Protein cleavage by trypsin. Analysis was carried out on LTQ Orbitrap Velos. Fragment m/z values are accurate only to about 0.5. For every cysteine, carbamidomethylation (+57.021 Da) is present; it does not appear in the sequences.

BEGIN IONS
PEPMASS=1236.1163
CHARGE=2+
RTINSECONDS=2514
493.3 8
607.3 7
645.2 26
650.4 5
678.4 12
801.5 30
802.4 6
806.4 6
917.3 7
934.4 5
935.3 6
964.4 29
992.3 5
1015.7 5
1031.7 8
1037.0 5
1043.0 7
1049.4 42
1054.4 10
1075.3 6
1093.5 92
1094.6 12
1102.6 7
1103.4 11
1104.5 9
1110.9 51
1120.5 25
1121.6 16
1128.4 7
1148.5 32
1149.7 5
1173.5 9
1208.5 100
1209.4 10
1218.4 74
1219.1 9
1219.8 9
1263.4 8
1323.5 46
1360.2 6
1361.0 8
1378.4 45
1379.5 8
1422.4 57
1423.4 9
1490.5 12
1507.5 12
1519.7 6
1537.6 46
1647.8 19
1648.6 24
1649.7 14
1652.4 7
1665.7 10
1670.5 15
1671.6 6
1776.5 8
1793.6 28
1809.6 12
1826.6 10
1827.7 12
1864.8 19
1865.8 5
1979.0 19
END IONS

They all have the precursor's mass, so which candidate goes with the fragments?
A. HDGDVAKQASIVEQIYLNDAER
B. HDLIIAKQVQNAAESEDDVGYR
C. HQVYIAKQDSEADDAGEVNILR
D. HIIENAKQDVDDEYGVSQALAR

The answer is D.

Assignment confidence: 99%
Interpreted peaks:
645.2,y6+
801.5,y8+ +GV
964.4,y9+ +Y
1093.5,y10+ +E
1208.5,y11+ +D
1323.5,y12+ +D
1422.4,y13+ +V
1537.6,y14+ +D
1665.7,y15+ +Q
1793.6,y16+ +K
1864.8,y17+ +A
1979.0,y18+ +N
1054.4,y19++ +E
1110.9,y20++ +I
493.3,b4+
607.3,b5+ +N
678.4,b6+ +A
806.4,b7+ +K
934.4,b8+ +Q
1049.4,b9+ +D
1148.5,b10+ +V
1263.4,b11+ +D
1378.4,b12+ +D
1507.5,b13+ +E
1670.5,b14+ +Y
1826.6,b16+ +GV
1075.3,y10-H2O+
1519.7,y14-H2O+
1648.6,y15-NH3+
917.3,b8-NH3+
1490.5,b13-NH3+
1809.6,b16-NH3+
650.4,a6+
1120.5,a10+
802.4,y8+ iso1
1094.6,y10+ iso1
1209.4,y11+ iso1
1379.5,b12+ iso1
1423.4,y13+ iso1
1649.7,y15-NH3+ iso1
1671.6,b14+ iso1
1827.7,b16+ iso1
1865.8,y17+ iso1